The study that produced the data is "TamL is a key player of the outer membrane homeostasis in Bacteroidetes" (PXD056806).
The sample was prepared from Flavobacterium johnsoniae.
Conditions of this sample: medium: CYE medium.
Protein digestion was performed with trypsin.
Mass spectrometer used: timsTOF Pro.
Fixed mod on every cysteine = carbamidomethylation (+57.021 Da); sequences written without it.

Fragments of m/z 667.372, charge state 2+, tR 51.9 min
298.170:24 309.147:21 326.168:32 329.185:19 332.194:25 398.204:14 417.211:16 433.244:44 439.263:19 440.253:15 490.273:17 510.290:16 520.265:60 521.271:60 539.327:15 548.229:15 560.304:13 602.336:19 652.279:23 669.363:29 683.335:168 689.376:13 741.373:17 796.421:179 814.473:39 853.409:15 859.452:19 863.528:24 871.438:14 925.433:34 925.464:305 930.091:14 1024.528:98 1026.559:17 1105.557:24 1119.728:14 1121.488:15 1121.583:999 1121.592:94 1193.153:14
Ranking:
1. IVPVEIYSTNAK | 99%
Modifications: none
Share of listed intensity explained: 71%
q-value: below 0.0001
Neutral mass: 1332.729 Da
Residues whose order the peaks leave open: I1-V2, N10-K12
Matched peaks: y3+ = 332.19, y4+ = 433.24, y6+ = 683.34, y7+ = 796.42, b7+ = 814.47, y8+ = 925.46, y9+ = 1024.53, y10+ = 1121.58